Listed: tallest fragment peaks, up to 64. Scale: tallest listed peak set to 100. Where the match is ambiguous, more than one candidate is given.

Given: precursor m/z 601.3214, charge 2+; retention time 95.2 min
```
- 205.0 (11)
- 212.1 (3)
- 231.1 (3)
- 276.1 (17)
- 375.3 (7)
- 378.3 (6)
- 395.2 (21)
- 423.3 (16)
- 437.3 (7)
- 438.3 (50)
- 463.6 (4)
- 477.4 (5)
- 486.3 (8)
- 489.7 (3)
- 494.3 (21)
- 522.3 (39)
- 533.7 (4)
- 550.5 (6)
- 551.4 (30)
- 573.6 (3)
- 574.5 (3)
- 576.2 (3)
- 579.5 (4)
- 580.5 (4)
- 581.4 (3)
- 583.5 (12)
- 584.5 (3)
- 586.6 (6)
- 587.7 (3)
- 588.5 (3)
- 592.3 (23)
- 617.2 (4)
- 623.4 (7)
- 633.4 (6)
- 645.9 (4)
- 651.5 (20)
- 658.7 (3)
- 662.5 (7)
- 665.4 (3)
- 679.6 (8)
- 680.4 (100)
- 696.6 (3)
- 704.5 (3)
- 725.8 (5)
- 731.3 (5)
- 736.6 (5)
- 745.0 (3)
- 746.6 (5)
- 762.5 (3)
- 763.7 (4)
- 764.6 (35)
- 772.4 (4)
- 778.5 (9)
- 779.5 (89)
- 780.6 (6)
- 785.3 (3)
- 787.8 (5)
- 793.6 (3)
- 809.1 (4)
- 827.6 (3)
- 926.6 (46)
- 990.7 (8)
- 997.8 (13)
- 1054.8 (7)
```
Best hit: FGAFVELPEGK(+8)
P(correct): 99%
Formula: C51[13C]6H84N10[15N]2O16 | Calculated monoisotopic mass: 1200.6270 Da | Precursor mass error: +1.0 ppm | Intensity explained: 76% | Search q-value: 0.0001 | Protein match: Polyribonucleotide nucleotidyltransferase (NWMN_0470, A0A0H3K746) | Organism: Staphylococcus aureus
Identified fragments: y6 at 680.4 | y7 at 779.5 | y4 at 438.3 | y8 at 926.6 | b5 at 522.3 | b7 at 764.6 | y5 at 551.4 | precursor-18^2+ at 592.3 | a5 at 494.3 | a4 at 395.2 | b6 at 651.5 | b3 at 276.1 | b4 at 423.3 | y9 at 997.8 | b2 at 205.0 | b9 at 990.7 | y6-18 at 662.5 | y10 at 1054.8 | y7 M+1 at 780.6 | b6-18 at 633.4 | b7-18 at 746.6 | y7-17 at 762.5 | y2 at 212.1

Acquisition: Sample from Staphylococcus aureus subsp. aureus str. Newman. enzyme=trypsin. Dissociation method: CID. Fragment masses are of low resolution, good to about 0.5 m/z.